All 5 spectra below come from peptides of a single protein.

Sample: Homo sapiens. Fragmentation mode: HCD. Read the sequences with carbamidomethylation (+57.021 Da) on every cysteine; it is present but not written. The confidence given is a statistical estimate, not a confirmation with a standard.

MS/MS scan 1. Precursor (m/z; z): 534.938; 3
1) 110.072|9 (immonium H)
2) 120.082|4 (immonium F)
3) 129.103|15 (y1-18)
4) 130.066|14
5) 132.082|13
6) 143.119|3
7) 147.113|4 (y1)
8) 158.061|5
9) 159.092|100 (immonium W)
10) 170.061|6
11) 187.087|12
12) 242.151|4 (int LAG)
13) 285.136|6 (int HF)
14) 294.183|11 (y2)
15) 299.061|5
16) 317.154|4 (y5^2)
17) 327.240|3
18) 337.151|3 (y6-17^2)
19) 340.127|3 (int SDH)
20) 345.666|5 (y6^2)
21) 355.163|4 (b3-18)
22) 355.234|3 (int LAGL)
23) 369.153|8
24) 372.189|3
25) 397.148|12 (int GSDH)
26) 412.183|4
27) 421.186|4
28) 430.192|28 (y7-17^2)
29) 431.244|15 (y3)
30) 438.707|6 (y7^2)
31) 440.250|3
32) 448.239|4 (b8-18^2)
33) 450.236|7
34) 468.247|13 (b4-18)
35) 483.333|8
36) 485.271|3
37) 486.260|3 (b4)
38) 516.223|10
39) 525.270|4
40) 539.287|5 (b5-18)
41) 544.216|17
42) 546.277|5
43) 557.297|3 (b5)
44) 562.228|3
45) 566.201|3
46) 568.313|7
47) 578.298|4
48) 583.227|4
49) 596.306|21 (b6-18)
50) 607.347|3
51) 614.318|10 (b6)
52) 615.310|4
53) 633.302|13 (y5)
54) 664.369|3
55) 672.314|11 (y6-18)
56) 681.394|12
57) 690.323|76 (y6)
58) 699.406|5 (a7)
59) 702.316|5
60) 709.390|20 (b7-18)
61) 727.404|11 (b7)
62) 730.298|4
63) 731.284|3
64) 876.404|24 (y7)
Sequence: EDKLAGLWGSDHFK
Estimated confidence: secure, 99%

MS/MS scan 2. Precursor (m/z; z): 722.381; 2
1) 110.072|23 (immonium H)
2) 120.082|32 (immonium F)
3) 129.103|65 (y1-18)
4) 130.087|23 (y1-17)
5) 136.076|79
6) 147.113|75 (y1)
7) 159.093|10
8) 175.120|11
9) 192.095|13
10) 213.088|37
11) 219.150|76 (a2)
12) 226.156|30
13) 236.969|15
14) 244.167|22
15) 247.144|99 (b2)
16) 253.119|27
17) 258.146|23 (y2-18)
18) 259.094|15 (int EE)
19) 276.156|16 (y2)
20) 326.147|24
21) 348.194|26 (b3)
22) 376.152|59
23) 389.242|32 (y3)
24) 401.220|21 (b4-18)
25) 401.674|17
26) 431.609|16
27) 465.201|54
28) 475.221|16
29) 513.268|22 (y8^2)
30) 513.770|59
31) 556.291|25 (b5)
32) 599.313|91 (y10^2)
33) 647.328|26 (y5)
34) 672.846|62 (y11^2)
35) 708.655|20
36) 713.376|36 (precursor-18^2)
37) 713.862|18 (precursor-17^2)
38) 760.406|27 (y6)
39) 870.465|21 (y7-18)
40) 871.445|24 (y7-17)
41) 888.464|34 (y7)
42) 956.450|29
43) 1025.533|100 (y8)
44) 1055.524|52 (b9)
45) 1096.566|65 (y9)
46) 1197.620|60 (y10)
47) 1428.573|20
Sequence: VFTAHQLEELEK
Estimated confidence: secure, 99%

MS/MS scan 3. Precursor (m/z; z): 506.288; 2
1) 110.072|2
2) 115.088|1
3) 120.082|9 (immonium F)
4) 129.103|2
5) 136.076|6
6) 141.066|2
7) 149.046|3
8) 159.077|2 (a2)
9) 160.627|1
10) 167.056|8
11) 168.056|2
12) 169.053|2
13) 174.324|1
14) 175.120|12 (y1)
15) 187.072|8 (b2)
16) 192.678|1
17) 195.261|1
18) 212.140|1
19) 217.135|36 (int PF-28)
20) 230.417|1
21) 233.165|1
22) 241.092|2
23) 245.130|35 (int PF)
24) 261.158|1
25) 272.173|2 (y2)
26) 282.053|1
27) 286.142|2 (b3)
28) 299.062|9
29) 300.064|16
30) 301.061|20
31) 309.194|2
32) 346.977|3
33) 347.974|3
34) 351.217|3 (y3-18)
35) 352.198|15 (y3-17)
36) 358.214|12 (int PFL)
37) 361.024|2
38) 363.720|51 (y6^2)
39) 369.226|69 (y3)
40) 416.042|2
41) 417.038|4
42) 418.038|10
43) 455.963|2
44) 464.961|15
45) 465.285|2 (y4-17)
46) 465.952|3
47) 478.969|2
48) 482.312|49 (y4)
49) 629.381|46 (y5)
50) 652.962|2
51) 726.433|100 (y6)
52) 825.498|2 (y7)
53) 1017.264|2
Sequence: ADVPFLPPR
Estimated confidence: secure, 99%

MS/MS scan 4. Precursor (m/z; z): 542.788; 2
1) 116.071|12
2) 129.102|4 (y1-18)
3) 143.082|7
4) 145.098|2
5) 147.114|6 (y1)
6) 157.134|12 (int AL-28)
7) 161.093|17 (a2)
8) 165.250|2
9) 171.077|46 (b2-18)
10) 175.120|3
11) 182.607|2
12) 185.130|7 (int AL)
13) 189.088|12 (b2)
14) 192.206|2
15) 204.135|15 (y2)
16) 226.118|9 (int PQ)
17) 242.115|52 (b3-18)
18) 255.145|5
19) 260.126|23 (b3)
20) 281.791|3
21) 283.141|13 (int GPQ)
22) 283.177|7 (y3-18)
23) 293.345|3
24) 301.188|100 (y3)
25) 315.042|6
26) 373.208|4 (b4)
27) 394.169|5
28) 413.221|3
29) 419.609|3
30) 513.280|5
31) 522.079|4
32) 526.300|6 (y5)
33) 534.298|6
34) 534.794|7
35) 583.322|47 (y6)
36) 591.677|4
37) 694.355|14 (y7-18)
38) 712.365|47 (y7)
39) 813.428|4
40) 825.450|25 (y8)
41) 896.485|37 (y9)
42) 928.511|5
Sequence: STALEGPQPGK
Estimated confidence: secure, 99%

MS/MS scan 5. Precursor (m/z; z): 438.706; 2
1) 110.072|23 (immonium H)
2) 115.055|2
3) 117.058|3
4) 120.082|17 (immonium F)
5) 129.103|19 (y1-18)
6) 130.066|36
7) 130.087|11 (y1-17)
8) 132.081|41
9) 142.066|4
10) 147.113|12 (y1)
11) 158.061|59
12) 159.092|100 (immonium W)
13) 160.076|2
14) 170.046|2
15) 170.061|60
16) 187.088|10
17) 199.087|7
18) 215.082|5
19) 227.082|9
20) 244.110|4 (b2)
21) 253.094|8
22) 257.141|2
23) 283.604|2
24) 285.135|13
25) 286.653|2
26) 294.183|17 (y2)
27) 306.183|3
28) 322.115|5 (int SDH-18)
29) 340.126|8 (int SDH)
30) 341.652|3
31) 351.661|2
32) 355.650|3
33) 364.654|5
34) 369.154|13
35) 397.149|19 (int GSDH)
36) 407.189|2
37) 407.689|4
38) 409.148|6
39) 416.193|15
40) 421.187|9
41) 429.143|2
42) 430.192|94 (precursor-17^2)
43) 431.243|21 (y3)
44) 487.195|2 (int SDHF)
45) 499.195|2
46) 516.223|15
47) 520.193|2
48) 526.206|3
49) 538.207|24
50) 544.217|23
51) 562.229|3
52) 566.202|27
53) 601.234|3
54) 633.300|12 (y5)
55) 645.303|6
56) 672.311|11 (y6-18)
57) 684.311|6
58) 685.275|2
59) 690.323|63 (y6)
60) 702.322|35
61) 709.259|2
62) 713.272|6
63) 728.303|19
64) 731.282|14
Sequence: WGSDHFK
Estimated confidence: secure, 99%

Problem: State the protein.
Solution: Visual system homeobox 1 (VSX1, Q9NZR4).

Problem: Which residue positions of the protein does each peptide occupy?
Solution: ADVPFLPPR (104-112), VFTAHQLEELEK (170-181), EDKLAGLWGSDHFK (285-298), WGSDHFK (292-298), STALEGPQPGK (351-361).

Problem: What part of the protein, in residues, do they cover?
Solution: Together they cover 46 out of 365 residues (13%).